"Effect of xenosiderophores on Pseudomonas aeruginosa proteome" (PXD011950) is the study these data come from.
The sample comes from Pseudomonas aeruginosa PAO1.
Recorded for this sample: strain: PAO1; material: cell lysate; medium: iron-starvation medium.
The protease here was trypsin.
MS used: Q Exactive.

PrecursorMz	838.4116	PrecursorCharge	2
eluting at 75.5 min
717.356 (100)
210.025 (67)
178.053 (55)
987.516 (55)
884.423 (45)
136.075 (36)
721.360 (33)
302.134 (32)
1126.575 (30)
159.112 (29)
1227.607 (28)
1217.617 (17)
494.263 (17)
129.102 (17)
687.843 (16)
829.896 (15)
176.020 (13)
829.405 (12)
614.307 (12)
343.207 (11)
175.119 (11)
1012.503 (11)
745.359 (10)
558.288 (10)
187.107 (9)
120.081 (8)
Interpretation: SVDFTNKYYNTPAR
Probability: 0.99
Other possibilities: none
PTMs: none; Chemical formula: C75H110N20O24; Explained intensity: 48%; Cleavages seen: 8 of 13; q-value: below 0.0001; Protein: L-arginine-binding protein (aotJ, G3XD47); Location: 100-113; Observed mass: 1674.809 Da
Annotation: y1 = 175.119, y3 = 343.207, y6 = 721.360, y7 = 884.423, y9 = 1126.575, y10 = 1227.607, y10^2 = 614.307, y11^2 = 687.843, y12^2 = 745.359, b2 = 187.107, b3 = 302.134, a2 = 159.112, precursor-H2O^2 = 829.405, precursor-NH3^2 = 829.896, immonium F = 120.081, immonium Y = 136.075